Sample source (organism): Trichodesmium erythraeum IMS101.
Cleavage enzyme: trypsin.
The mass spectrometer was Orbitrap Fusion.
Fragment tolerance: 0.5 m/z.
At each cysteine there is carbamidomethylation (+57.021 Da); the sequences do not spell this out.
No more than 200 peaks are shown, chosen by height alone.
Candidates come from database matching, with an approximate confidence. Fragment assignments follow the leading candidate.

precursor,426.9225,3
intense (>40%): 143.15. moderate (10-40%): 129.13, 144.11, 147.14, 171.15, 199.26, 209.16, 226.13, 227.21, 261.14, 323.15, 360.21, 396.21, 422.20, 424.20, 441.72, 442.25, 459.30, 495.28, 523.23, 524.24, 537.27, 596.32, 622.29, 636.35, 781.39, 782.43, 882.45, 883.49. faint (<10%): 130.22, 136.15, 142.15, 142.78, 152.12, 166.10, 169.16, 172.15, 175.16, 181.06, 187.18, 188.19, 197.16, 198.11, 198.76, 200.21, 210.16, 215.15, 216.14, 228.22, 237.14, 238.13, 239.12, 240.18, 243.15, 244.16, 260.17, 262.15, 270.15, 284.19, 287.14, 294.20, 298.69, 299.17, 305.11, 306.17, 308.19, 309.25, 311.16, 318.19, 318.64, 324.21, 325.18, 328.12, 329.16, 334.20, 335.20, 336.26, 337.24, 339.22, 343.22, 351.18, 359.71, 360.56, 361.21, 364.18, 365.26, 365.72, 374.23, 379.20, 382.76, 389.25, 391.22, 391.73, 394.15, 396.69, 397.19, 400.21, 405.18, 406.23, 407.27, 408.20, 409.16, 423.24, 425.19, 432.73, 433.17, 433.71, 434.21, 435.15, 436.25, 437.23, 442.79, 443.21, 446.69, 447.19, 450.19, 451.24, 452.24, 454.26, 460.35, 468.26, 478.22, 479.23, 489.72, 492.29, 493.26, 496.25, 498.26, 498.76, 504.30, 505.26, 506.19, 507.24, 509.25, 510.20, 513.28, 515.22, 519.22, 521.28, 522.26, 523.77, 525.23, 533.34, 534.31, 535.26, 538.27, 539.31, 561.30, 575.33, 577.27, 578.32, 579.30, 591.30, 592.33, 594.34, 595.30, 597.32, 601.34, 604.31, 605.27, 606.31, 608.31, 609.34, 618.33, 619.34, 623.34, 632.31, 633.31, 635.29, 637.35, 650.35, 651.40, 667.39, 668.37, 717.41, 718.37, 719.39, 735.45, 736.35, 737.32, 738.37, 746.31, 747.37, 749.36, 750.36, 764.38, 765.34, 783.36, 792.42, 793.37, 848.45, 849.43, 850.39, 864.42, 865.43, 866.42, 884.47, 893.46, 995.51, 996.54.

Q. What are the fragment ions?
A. 129.13: y1-18; 143.15: a2; 147.14: y1; 171.15: b2; 199.26: b4^2; 261.14: y2; 284.19: b3; 360.21: y3; 441.72: y8^2; 459.30: y4; 596.32: y5; 597.32: y5 M+1; 667.39: y6; 781.39: y7; 782.43: y7 M+1; 882.45: y8; 883.49: y8 M+1; 995.51: y9

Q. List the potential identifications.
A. GIILTNAHVVNK, firm

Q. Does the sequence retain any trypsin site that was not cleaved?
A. No, none.